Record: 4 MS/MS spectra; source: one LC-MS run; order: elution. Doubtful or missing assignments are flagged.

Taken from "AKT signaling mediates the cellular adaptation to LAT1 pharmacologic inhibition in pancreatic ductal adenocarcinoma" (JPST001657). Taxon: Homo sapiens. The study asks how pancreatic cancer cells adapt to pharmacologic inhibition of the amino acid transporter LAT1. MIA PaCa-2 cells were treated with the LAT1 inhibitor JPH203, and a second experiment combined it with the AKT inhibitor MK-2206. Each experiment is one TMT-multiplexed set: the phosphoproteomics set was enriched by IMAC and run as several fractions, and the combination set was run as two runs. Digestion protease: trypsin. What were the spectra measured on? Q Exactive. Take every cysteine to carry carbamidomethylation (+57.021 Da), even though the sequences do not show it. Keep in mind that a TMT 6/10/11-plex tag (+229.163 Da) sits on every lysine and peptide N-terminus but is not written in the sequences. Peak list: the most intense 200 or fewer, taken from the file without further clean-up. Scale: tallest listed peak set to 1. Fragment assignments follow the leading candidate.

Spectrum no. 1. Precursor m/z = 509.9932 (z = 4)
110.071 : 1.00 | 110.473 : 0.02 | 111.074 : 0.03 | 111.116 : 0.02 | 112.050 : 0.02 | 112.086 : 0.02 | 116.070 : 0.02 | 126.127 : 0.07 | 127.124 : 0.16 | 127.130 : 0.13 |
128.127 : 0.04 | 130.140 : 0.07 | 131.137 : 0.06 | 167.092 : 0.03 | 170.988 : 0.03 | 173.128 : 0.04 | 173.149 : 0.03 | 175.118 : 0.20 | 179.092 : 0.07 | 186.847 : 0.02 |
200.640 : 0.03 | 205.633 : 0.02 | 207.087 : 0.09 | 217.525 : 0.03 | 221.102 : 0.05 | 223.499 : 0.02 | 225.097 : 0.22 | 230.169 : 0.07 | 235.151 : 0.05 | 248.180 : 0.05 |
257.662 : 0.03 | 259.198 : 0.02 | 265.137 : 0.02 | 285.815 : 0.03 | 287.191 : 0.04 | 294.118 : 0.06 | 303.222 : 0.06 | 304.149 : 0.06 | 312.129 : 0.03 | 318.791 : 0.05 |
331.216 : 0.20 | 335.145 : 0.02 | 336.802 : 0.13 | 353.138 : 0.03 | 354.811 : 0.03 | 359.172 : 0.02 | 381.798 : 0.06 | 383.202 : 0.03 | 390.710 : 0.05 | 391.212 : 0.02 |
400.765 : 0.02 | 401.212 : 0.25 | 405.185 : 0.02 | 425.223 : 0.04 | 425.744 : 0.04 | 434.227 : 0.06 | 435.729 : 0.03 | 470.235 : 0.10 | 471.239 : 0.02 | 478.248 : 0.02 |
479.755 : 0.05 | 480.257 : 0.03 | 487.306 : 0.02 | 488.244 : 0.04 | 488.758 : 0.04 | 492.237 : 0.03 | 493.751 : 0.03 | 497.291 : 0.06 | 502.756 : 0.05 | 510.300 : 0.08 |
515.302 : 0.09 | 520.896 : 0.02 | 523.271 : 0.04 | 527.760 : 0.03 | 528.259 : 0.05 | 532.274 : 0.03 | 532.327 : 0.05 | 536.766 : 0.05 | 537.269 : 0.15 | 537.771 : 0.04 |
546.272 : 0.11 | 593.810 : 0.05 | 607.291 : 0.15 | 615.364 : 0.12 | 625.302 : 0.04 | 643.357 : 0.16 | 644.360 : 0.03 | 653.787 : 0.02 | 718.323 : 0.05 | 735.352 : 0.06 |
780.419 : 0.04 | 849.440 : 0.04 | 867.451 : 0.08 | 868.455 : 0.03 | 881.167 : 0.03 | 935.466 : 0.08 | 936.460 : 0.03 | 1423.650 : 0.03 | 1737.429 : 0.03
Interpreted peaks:
mz,ion
175.118,y1
401.212,y3
353.138,y5++
331.216,b1
515.302,b3
643.357,b4
780.419,b5
390.710,b5++
867.451,b6
434.227,b6++
502.756,b7++
546.272,b8++
383.202,y3-H2O
470.235,y4-H3PO4
607.291,y5-H3PO4
304.149,y5-H3PO4++
735.352,y6-H3PO4
935.466,y8-H3PO4
536.766,y9-H3PO4++
497.291,b3-H2O
849.440,b6-H2O
425.223,b6-H2O++
493.751,b7-H2O++
537.269,b8-H2O++
593.810,b9-H2O++
303.222,a1
487.306,a3
615.364,a4
207.087,int. HS-H2O
225.097,int. HS
294.118,int. SHS-H2O
312.129,int. SHS
110.071,imm(H)
112.086,imm(R-NH3)
230.169,tag ion
126.127,reporter ion
127.124,reporter ion
127.130,reporter ion
128.127,reporter ion
130.140,reporter ion
131.137,reporter ion
111.074,imm(H) iso1
391.212,b5++ iso1
471.239,y4-H3PO4 iso1
537.771,b8-H2O++ iso1
644.360,b4 iso1
868.455,b6 iso1
Possible sequences: {"TPSQHSHSIQHS(ph)PER": "near certain"}
Theoretical neutral mass: 2035.9428 Da; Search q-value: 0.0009; Protein: Bcl-2-associated transcription factor 1 (BCLAF1, Q9NYF8); Residues: 257-271

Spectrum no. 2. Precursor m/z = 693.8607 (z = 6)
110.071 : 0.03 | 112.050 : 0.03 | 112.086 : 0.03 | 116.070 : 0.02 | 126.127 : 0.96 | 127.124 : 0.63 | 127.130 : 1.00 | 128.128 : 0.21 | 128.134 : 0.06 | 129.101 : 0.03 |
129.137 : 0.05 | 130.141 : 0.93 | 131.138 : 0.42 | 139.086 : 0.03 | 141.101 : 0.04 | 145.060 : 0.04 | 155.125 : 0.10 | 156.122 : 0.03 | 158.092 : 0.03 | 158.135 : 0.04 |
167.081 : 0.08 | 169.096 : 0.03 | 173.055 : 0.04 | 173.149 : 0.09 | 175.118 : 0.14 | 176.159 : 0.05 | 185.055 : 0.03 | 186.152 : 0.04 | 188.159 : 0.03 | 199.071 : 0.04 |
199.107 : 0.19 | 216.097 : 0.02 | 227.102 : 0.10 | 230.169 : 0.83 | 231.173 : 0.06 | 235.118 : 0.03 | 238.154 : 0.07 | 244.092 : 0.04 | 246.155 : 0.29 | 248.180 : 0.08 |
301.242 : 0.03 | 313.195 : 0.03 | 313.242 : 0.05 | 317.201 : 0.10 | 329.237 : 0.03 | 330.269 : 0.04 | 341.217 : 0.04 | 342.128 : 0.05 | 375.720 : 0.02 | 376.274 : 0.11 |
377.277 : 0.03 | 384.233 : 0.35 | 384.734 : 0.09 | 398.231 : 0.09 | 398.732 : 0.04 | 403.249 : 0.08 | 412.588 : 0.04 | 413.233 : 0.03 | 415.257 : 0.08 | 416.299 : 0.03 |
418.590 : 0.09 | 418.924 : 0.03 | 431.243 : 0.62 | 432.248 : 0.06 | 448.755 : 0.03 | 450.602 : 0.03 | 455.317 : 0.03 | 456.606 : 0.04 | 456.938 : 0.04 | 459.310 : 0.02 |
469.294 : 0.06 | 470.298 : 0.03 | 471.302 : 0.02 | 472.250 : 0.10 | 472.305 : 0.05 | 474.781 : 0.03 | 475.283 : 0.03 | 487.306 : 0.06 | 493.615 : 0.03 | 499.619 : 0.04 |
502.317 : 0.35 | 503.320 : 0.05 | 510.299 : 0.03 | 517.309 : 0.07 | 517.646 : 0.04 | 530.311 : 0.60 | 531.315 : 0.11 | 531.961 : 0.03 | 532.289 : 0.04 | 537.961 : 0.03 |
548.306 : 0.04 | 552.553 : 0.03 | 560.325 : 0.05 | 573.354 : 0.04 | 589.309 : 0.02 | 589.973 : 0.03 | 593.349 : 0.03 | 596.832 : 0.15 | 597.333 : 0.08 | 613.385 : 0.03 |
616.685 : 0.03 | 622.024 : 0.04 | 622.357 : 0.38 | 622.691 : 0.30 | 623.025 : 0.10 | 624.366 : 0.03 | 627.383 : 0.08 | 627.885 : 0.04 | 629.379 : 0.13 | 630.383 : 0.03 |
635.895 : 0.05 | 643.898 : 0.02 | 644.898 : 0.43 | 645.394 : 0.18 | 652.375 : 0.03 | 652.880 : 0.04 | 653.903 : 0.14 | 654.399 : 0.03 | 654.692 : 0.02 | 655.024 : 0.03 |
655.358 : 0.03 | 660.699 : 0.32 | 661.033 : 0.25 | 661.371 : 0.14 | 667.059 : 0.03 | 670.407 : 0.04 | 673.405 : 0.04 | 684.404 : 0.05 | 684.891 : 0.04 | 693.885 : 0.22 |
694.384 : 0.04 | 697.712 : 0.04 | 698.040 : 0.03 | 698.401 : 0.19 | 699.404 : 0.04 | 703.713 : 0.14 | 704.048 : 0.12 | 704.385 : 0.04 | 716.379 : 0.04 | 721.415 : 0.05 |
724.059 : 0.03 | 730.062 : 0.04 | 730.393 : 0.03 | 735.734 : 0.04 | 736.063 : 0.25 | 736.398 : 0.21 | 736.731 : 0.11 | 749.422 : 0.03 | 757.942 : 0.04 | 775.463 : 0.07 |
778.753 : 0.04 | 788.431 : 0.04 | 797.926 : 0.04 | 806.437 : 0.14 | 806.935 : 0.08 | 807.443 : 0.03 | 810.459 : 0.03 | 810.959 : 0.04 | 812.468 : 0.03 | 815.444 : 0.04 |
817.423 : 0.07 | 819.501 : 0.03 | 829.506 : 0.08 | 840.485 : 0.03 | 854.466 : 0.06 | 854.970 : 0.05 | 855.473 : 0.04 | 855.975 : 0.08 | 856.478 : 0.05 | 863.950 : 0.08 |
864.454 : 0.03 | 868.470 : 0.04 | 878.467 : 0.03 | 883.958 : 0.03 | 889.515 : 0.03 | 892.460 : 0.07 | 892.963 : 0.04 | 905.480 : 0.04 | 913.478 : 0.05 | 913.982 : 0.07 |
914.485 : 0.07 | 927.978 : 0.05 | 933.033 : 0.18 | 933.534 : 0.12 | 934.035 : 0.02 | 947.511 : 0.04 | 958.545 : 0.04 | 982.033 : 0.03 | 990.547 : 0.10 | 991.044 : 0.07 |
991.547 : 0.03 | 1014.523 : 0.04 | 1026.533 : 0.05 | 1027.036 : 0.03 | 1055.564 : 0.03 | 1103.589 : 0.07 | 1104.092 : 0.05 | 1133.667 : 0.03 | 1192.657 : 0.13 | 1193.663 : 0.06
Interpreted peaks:
mz,ion
175.118,y1
246.155,y2
472.250,y4
829.506,y5
415.257,y5++
958.545,y6
548.306,y7++
1192.657,y8
596.832,y8++
775.463,y9++
517.309,y9+++
560.325,y10+++
889.515,y11++
593.349,y11+++
933.033,y12++
622.357,y12+++
735.734,y15+++
317.201,b1
431.243,b2
530.311,b3
629.379,b4
158.092,y1-NH3
413.233,b2-H2O
698.401,b5-H3PO4
627.383,b8-H3PO4++
684.404,b9-H3PO4++
806.437,b11-H3PO4++
863.950,b12-H3PO4++
892.460,b13-H3PO4++
927.978,b14-H3PO4++
403.249,a2
502.317,a3
141.101,int. AP-CO
145.060,int. N(deam)G-CO
169.096,int. AP
173.055,int. N(deam)G
199.107,int. PT
216.097,int. NE-CO
227.102,int. PE
235.118,int. PH
244.092,int. NE
455.317,int. KP
459.310,int. TK
469.294,int. EK-H2O
472.305,int. KN
487.306,int. EK
573.354,int. TKN
624.366,int. HEK
670.407,int. PTKN
673.405,int. SVEK
716.379,int. KNED
721.415,int. EKPH
947.511,int. PHEKPE
110.071,imm(H)
112.086,imm(R-NH3)
230.169,tag ion
126.127,reporter ion
127.124,reporter ion
127.130,reporter ion
128.128,reporter ion
128.134,reporter ion
129.137,reporter ion
130.141,reporter ion
131.138,reporter ion
231.173,tag ion iso1
432.248,b2 iso1
470.298,int. EK-H2O iso1
503.320,a3 iso1
517.646,y9+++ iso1
531.315,b3 iso1
597.333,y8++ iso1
622.691,y12+++ iso1
623.025,y12+++ iso2
627.885,b8-H3PO4++ iso1
630.383,b4 iso1
699.404,b5-H3PO4 iso1
736.063,y15+++ iso1
736.398,y15+++ iso2
736.731,y15+++ iso3
806.935,b11-H3PO4++ iso1
807.443,b11-H3PO4++ iso2
864.454,b12-H3PO4++ iso1
892.963,b13-H3PO4++ iso1
933.534,y12++ iso1
934.035,y12++ iso2
1193.663,y8 iso1
Possible sequences: {"SNVVS(ph)PTKNEDN(deam)GAPENSVEKPHEKPEAR via the M+1 peak": "likely", "SNVVS(ph)PTKNEDNGAPEN(deam)SVEKPHEKPEAR via the M+1 peak": "long shot"}
Protein: La-related protein 4 (LARP4, Q71RC2); Residues: 643-671

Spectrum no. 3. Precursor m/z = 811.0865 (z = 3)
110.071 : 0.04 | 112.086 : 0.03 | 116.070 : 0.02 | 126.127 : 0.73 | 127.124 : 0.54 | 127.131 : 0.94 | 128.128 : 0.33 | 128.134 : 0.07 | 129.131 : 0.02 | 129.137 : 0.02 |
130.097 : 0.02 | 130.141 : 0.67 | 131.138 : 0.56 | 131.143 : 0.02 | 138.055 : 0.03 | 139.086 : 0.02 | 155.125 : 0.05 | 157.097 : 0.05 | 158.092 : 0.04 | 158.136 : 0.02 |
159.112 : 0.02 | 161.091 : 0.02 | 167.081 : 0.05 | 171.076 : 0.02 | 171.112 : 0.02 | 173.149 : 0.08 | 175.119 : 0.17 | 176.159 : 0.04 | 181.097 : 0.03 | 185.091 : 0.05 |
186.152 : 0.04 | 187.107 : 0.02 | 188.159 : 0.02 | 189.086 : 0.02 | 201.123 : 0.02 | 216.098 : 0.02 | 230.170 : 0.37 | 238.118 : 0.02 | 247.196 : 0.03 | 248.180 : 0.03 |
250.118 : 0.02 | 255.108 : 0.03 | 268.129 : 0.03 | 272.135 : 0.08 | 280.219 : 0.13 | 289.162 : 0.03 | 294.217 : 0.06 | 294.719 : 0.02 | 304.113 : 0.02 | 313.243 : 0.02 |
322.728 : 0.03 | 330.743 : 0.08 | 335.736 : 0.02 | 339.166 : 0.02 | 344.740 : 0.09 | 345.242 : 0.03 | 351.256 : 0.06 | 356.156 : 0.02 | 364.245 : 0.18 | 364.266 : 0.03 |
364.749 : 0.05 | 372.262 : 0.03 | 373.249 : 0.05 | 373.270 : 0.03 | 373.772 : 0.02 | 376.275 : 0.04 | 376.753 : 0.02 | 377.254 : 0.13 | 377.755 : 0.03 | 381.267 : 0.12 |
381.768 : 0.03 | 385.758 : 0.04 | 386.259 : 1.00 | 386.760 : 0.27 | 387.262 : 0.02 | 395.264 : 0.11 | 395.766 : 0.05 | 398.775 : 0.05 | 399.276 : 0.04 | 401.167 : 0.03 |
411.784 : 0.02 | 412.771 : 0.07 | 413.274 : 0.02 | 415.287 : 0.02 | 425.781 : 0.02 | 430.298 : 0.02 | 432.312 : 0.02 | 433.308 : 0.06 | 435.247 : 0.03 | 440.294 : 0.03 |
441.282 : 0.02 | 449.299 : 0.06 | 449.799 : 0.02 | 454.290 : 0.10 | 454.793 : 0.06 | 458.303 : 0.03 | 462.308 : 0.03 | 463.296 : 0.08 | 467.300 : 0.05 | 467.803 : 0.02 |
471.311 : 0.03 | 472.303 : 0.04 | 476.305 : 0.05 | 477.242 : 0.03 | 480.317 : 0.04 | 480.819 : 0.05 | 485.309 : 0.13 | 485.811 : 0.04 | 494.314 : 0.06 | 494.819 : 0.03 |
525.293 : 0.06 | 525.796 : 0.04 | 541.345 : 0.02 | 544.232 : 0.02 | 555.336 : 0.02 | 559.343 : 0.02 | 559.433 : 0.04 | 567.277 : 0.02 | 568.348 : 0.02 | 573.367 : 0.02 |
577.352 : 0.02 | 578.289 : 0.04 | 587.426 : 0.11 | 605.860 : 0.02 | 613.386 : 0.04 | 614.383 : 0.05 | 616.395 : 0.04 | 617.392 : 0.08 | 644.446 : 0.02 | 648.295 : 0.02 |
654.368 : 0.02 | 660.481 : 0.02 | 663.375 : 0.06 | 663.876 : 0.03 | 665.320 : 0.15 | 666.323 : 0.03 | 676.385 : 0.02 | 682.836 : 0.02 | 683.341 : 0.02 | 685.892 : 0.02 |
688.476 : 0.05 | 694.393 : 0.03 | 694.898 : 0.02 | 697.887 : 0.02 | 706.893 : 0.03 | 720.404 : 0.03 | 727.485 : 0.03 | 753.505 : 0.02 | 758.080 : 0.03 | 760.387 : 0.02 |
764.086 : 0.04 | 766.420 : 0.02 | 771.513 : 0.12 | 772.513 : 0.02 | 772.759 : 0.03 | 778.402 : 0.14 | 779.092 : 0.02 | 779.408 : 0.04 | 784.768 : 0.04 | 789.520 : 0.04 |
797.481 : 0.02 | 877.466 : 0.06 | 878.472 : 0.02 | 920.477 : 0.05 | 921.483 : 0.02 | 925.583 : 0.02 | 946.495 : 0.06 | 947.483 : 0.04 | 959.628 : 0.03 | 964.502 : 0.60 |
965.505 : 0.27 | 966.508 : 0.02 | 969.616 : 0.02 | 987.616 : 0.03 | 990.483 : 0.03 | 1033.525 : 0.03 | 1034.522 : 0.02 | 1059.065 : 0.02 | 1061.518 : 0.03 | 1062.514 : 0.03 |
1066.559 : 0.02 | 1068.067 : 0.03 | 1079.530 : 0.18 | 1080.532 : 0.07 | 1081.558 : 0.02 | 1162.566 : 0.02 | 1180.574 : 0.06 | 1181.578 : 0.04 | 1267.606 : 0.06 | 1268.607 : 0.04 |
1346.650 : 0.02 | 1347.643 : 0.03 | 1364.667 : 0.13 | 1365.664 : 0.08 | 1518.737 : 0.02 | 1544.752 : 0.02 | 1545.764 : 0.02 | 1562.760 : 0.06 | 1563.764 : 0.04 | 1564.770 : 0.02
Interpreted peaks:
mz,ion
175.119,y1
289.162,y2
477.242,y4
578.289,y5
665.320,y6
778.402,y7
877.466,y8
964.502,y9
1079.530,y10
1180.574,y11
587.426,b1
294.217,b1++
688.476,b2
344.740,b2++
789.520,b3
395.264,b3++
987.616,b5
494.314,b5++
158.092,y1-NH3
272.135,y2-NH3
648.295,y6-NH3
760.387,y7-H2O
946.495,y9-H2O
947.483,y9-NH3
1061.518,y10-H2O
1162.566,y11-H2O
1346.650,y13-H3PO4
1544.752,y15-H3PO4
335.736,b2-H2O++
771.513,b3-H2O
386.259,b3-H2O++
969.616,b5-H2O
485.309,b5-H2O++
577.352,b7-H3PO4++
559.433,a1
660.481,a2
959.628,a5
159.112,int. SV-CO
161.091,int. ST-CO
171.076,int. ST-H2O
187.107,int. SV
189.086,int. ST
201.123,int. LS
216.098,int. TN
304.113,int. TN(deam)S
112.086,imm(R-NH3)
230.170,tag ion
126.127,reporter ion
127.124,reporter ion
127.131,reporter ion
128.128,reporter ion
128.134,reporter ion
129.131,reporter ion
129.137,reporter ion
130.141,reporter ion
131.138,reporter ion
131.143,reporter ion
294.719,b1++ iso1
345.242,b2++ iso1
386.760,b3-H2O++ iso1
387.262,b3-H2O++ iso2
395.766,b3++ iso1
485.811,b5-H2O++ iso1
494.819,b5++ iso1
666.323,y6 iso1
772.513,b3-H2O iso1
779.408,y7 iso1
878.472,y8 iso1
965.505,y9 iso1
966.508,y9 iso2
1062.514,y10-H2O iso1
1080.532,y10 iso1
1181.578,y11 iso1
1545.764,y15-H3PO4 iso1
Possible sequences: {"KTTPTPS(ph)TN(deam)SVLSTSTNR": "very likely"}
Theoretical neutral mass: 2430.2409 Da; Protein: Serine/threonine-protein kinase MARK2 (MARK2, Q7KZI7); Residues: 465-482

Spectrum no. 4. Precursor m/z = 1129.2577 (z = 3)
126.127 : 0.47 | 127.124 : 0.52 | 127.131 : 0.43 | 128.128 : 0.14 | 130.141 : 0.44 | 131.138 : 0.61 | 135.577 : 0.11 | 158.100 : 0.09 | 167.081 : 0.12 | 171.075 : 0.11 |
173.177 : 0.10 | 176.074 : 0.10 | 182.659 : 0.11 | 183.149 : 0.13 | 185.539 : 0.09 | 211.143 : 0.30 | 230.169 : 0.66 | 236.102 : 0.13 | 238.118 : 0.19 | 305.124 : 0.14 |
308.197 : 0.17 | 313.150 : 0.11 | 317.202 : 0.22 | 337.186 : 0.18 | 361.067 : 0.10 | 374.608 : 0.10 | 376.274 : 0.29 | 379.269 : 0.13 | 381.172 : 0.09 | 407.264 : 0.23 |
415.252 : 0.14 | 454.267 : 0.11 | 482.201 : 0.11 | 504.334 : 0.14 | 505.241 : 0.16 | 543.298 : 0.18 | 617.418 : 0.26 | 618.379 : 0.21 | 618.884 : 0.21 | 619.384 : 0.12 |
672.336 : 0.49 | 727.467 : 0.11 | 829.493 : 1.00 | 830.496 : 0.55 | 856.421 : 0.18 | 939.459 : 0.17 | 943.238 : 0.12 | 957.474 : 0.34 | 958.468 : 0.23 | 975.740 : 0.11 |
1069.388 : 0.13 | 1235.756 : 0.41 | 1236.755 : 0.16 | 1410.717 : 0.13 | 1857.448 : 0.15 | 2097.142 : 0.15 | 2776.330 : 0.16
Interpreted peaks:
mz,ion
376.274,y1
504.334,y2
617.418,y3
829.493,y5
415.252,y5++
1235.756,y9
618.379,y9++
317.202,b1
543.298,b3
672.336,b4
856.421,b6
957.474,b7
1410.717,b12
939.459,b7-H2O
183.149,int. PI-CO
211.143,int. PI
308.197,int. PPI
407.264,int. PPIV
454.267,int. PGTVV
230.169,tag ion
126.127,reporter ion
127.124,reporter ion
127.131,reporter ion
128.128,reporter ion
130.141,reporter ion
131.138,reporter ion
618.884,y9++ iso1
619.384,y9++ iso2
830.496,y5 iso1
1236.755,y9 iso1
Possible sequences: {"SPEEPSTPGTVVSS(ph)PSISTPPIVPDIQK via the M+1 peak": "toss-up", "SPEEPSTPGTVVSSPSIST(ph)PPIVPDIQK via the M+1 peak": "long shot", "SPEEPSTPGTVVSSPS(ph)ISTPPIVPDIQK via the M+1 peak": "long shot", "SPEEPSTPGTVVSSPSIS(ph)TPPIVPDIQK via the M+1 peak": "long shot"}
The peaks do not settle the modification site.